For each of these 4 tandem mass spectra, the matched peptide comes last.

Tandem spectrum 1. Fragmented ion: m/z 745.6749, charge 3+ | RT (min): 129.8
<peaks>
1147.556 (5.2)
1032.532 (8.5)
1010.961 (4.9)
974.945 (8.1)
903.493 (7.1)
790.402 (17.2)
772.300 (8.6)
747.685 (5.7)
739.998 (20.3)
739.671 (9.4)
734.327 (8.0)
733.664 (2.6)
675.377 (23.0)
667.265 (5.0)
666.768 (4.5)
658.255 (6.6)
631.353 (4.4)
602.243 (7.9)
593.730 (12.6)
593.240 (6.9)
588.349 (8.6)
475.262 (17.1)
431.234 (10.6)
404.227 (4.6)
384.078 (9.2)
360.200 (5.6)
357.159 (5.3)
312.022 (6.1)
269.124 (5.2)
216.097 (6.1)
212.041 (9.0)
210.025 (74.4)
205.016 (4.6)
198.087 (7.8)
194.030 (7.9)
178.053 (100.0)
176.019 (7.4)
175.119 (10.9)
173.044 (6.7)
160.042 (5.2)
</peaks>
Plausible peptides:
#1 QSAPC(+57.02)VLFFDELDSIATQR, carrying a calcium ion in place of two protons (+37.947 Da) at an undetermined site (confidence 0.90)
Peak labels:
175.119: y1+
198.087: b2-H2O+
216.097: b2+
269.124: b3-H2O+
357.159: PC(+57.02)V internal
404.227: y3+
475.262: y4+
588.349: y5+
675.377: y6+
739.671: prec-H2O+++
739.998: prec-NH3+++
790.402: y7+
903.493: y8+
974.945: y16++
1032.532: y9+

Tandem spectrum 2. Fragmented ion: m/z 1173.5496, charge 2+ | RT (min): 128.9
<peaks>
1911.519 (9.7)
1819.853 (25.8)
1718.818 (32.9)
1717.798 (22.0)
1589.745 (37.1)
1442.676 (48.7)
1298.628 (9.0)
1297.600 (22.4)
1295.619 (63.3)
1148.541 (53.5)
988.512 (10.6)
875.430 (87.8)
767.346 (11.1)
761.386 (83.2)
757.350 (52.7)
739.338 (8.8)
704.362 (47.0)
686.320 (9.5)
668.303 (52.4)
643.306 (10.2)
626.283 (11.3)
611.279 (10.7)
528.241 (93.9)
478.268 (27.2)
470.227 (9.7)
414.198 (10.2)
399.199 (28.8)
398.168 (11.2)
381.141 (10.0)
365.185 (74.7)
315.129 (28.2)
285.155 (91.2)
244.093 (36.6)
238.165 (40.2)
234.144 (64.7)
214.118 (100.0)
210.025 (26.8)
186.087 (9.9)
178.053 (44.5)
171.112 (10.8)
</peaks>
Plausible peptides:
#1 (+43.01)-AVANETGAFFFC(+57.02)INGPEIMSK (confidence 0.85)
Mods: carbamylation on the N-terminus and carbamidomethylation on C12
Peak labels:
171.112: VA internal
186.087: AN internal
214.118: b2+
234.144: y2+
244.093: NE internal
285.155: b3+
315.129: ANE internal
365.185: y3+
398.168: NGPE internal
399.199: b4+
414.198: VANE internal
478.268: y4+
528.241: b5+
611.279: b6-H2O+
668.303: b7-H2O+
704.362: y6+
739.338: b8-H2O+
757.350: b8+
761.386: y7+
875.430: y8+
988.512: y9+
1148.541: y10+
1295.619: y11+
1442.676: y12+
1589.745: y13+
1717.798: y15+

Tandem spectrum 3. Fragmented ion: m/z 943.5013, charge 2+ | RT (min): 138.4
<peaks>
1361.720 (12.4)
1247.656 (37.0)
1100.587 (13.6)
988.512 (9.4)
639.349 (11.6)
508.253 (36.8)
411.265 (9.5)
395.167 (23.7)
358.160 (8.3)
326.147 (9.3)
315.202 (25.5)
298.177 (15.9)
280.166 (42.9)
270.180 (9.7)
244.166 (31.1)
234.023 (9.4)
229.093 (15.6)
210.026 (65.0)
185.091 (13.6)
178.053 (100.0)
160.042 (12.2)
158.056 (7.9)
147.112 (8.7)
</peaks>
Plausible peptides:
#1 (+43.01)-NAPSIIFIDEIDSIAPK (confidence 0.90)
Mods: carbamylation on the N-terminus
Peak labels:
147.112: y1+
158.056: b1+
185.091: PS internal
229.093: b2+
244.166: y2+
298.177: y3-NH3+
315.202: y3+
326.147: b3+
358.160: IDE internal
395.167: b4-H2O+
411.265: y4-NH3+
508.253: b5-H2O+
639.349: b6+
1100.587: y10+
1247.656: y11+

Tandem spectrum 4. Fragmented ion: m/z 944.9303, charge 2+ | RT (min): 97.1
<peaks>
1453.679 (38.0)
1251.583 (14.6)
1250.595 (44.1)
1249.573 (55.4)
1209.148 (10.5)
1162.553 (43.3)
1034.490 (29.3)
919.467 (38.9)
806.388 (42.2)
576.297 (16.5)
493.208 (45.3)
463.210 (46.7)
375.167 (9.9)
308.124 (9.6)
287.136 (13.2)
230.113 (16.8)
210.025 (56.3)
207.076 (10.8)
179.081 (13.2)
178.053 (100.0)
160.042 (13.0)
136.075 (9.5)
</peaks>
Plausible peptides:
#1 (+43.01)-YTQGFSGADITEIC(+57.02)QR (confidence 0.85)
Mods: carbamylation on the N-terminus and carbamidomethylation on C14
Peak labels:
136.075: imm Y
179.081: a1+
207.076: b1+
230.113: TQ internal
287.136: TQG internal
308.124: b2+
463.210: y3+
493.208: b4+
576.297: y4+
806.388: y6+
919.467: y7+
1034.490: y8+
1162.553: y10+
1249.573: y11+
1453.679: y13+

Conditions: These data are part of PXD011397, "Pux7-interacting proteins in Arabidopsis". Source organism: Arabidopsis thaliana. GFP-Trap affinity pull-downs from Arabidopsis seedlings expressing GFP-PUX7, free GFP, or non-transgenic wild type were analysed by mass spectrometry to identify proteins interacting with the autophagy receptor PUX7, a Cdc48 adaptor. Three independent biological replicates per genotype were analysed. Liquid-grown seedlings; GFP-Trap immunoprecipitation, glycine elution; urea denaturation, reduction, chloroacetamide alkylation, trypsin digestion, C18 tip desalting; nanoLC C18 2 h gradient, Q Exactive Plus positive ESI, data-dependent top-10 HCD. Digested with trypsin. Dissociation method: HCD.